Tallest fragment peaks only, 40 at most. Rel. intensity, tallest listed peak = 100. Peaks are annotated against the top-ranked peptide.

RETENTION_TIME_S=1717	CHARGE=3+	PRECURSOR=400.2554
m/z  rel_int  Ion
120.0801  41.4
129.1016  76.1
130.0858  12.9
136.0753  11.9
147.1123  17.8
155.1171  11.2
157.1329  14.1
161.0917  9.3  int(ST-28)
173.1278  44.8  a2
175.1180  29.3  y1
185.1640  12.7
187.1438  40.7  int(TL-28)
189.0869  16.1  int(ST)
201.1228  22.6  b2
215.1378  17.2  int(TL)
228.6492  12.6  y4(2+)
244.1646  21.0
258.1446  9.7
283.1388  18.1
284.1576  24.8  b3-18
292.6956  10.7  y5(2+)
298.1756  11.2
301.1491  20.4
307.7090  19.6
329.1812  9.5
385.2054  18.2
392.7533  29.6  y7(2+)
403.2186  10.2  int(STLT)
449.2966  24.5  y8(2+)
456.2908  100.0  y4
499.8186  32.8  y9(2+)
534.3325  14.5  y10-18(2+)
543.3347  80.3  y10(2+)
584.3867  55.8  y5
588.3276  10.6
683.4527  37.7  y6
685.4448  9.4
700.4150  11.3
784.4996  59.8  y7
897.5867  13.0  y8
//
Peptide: LSTLTVKPIAR - 99%
Modifications: none
Mass error: -0.1 ppm
Explained intensity: 66%
Cleavages seen: 8 of 10
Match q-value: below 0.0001
Taxon: Caenorhabditis elegans

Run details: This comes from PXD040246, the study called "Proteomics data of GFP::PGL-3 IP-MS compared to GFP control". The sample derives from Caenorhabditis elegans. Recorded for this sample: material: embryos; treatment: heat stress (26 °C); extract: GFP-Trap immunoprecipitation. The protein sample was treated with trypsin for digestion. Mass spectrometer: Orbitrap Exploris 480. Fragmentation method: HCD.